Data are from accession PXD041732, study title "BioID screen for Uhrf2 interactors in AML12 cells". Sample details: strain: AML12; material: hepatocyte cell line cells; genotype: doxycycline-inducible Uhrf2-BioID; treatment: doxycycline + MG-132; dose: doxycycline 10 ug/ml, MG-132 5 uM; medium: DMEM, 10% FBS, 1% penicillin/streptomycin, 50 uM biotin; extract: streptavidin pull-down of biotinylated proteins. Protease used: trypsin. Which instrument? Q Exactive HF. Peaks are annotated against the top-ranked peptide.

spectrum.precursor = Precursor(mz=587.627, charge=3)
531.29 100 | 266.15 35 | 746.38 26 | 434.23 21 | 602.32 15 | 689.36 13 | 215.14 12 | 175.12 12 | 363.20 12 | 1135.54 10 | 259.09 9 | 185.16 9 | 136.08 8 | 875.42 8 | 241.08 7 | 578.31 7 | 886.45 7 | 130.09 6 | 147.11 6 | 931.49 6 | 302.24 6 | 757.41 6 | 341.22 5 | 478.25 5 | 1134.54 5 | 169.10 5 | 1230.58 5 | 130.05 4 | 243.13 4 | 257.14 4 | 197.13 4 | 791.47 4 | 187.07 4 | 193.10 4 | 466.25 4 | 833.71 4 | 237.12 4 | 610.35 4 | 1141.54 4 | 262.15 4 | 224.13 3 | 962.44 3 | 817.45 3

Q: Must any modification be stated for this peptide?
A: None to report.

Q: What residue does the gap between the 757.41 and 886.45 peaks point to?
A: Spacing 129.04 -> glutamate (E), residue mass 129.04.

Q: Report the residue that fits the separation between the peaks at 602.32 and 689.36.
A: Subtraction gives 87.04, which matches the residue mass of serine (S) (87.03).

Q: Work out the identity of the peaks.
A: 175.12 (y1) | 262.15 (y2) | 363.20 (y3) | 434.23 (y4) | 531.29 (y5) | 266.15 (y5++) | 602.32 (y6) | 689.36 (y7) | 746.38 (y8) | 875.42 (y9) | 757.41 (b6) | 886.45 (b7) | 1230.58 (b11) | 257.14 (y5-H2O++) | 610.35 (b5-H2O) | 1141.54 (b10-H2O) | 169.10 (internal AP) | 187.07 (internal EG) | 215.14 (internal LE-CO) | 241.08 (internal EE-H2O) | 243.13 (internal LE) | 259.09 (internal EE)

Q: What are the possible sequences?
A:
- KKLEEEEEGSAPATSR (0.99)

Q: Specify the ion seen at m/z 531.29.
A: m/z 531.29 is y5: the last 5 residues (PATSR), charge 1+.